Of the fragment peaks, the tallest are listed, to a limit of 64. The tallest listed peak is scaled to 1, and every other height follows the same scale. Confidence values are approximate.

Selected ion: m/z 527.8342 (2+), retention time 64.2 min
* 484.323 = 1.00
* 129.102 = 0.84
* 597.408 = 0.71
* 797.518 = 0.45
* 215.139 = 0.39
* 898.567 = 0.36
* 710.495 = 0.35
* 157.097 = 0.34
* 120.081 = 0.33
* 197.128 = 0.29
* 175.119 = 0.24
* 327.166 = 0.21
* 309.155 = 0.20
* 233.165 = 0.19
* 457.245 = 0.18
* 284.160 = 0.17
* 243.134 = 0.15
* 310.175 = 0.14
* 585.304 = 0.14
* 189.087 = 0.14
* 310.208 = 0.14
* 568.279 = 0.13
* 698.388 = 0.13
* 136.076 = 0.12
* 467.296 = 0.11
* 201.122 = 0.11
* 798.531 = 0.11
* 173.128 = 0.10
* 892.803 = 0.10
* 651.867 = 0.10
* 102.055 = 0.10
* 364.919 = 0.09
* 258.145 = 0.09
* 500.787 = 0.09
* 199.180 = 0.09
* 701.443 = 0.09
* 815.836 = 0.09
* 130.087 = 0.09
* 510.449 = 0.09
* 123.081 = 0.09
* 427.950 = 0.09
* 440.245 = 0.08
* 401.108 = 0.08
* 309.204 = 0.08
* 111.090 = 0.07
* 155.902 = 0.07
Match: GVTSILPVLR 0.99
PTMs: none | Calculated mass: 1053.6546 Da | Mass error: -0.7 ppm | Matched intensity: 58% | Bonds covered: 6 of 9 | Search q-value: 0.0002 | Protein: Stalled ribosome sensor GCN1 (Gcn1, E9PVA8) | Protein positions: 2260-2269 | Protein's organism: Mus musculus | Observed mass: 1053.654 Da
Peak identities:
* 484.323 = 1.00 (y4)
* 129.102 = 0.84 (a2)
* 597.408 = 0.71 (y5)
* 797.518 = 0.45 (y7)
* 215.139 = 0.39 (?)
* 898.567 = 0.36 (y8)
* 710.495 = 0.35 (y6)
* 157.097 = 0.34 (b2)
* 120.081 = 0.33 (?)
* 197.128 = 0.29 (int(PV))
* 175.119 = 0.24 (y1)
* 327.166 = 0.21 (b4-18)
* 309.155 = 0.20 (?)
* 233.165 = 0.19 (?)
* 457.245 = 0.18 (?)
* 284.160 = 0.17 (?)
* 243.134 = 0.15 (?)
* 310.175 = 0.14 (?)
* 585.304 = 0.14 (?)
* 189.087 = 0.14 (int(TS))
* 310.208 = 0.14 (?)
* 568.279 = 0.13 (?)
* 698.388 = 0.13 (?)
* 136.076 = 0.12 (?)
* 467.296 = 0.11 (y4-17)
* 201.122 = 0.11 (int(VT))
* 798.531 = 0.11 (?)
* 173.128 = 0.10 (int(VT-28))
* 892.803 = 0.10 (?)
* 651.867 = 0.10 (?)
* 102.055 = 0.10 (?)
* 364.919 = 0.09 (?)
* 258.145 = 0.09 (b3)
* 500.787 = 0.09 (?)
* 199.180 = 0.09 (?)
* 701.443 = 0.09 (?)
* 815.836 = 0.09 (?)
* 130.087 = 0.09 (?)
* 510.449 = 0.09 (?)
* 123.081 = 0.09 (?)
* 427.950 = 0.09 (?)
* 440.245 = 0.08 (b5-18)
* 401.108 = 0.08 (?)
* 309.204 = 0.08 (?)
* 111.090 = 0.07 (?)
* 155.902 = 0.07 (?)

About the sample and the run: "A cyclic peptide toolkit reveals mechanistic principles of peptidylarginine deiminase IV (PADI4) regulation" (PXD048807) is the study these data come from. Sampled organism(s): Mus musculus. Conditions of this sample: strain: E14 mouse embryonic stem cells; material: cell lysate; genotype: stable expression of human PADI4; extract: cyclic peptide pull-down. Proteolysis was carried out with trypsin. Mass spectrometer: Q Exactive. Fragmentation method: HCD.